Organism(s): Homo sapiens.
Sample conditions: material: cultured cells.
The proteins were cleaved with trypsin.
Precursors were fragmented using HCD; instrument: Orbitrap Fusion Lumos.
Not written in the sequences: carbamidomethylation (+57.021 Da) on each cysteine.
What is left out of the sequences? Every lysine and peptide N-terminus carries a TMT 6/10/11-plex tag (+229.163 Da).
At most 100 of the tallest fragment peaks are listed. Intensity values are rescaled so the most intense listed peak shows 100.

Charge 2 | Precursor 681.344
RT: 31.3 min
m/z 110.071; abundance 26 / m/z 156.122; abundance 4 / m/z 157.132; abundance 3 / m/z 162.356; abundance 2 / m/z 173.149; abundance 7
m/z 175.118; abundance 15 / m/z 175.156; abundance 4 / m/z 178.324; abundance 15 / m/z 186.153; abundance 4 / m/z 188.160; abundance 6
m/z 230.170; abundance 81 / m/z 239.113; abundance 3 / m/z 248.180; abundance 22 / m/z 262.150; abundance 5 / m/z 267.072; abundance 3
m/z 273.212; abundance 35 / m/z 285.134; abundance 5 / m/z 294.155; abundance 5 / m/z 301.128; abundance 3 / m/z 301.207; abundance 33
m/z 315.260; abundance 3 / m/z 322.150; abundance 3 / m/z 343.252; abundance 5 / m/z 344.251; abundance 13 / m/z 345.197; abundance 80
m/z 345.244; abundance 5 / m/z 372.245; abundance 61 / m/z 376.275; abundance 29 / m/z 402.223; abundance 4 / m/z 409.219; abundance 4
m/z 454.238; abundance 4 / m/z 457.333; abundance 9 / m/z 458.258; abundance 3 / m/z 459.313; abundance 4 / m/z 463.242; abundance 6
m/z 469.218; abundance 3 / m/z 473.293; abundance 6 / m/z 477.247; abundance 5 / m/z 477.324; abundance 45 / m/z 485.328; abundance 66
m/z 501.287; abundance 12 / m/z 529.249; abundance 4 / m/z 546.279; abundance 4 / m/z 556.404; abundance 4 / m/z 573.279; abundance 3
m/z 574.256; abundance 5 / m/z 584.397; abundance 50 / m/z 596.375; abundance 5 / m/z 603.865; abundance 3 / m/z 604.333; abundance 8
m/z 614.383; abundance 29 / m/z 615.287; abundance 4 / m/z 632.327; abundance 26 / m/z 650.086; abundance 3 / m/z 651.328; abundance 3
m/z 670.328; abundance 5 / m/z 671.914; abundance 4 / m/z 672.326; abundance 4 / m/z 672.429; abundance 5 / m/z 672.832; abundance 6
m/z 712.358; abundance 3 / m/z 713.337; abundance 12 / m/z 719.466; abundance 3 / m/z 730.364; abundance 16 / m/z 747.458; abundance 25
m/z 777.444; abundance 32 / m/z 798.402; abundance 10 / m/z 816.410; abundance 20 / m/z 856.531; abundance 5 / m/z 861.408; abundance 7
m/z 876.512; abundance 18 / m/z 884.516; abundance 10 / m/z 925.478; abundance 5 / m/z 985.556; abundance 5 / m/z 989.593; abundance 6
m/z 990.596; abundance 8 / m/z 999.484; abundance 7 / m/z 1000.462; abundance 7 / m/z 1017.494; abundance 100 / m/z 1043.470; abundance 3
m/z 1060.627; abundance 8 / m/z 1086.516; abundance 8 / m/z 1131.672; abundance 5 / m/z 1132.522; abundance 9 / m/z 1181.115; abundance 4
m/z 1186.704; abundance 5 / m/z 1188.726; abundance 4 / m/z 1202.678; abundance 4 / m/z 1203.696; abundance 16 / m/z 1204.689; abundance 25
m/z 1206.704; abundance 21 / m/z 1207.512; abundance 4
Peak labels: {"110.071": "H immonium", "175.118": "y(1)", "230.170": "cleaved tag", "262.150": "y(2)", "322.150": "internal PSH", "345.197": "b(1)", "402.223": "b(2)", "409.219": "y(3)", "469.218": "internal PSHF", "473.293": "a(3)", "477.247": "b(7)^2+", "501.287": "b(3)", "529.249": "y(4)-17", "546.279": "y(4)", "604.333": "a(4)", "632.327": "b(4)", "672.832": "parent-17^2+", "712.358": "b(5)-17", "713.337": "y(6)-17", "730.364": "y(6)", "798.402": "b(6)-18", "816.410": "b(6)", "861.408": "y(7)", "999.484": "y(9)-18", "1000.462": "y(9)-17", "1017.494": "y(9)"}
Rank 1: N(deam)GVMPSHFSR, probability 0.99
Elemental formula: C56[13C]4H93N16[15N]O17S | Monoisotopic mass: 1360.6761 Da | Share of listed intensity explained: 38% | Bond coverage: 8 of 9 | Protein's organism: Homo sapiens | Residues the ladder does not order: P5-S6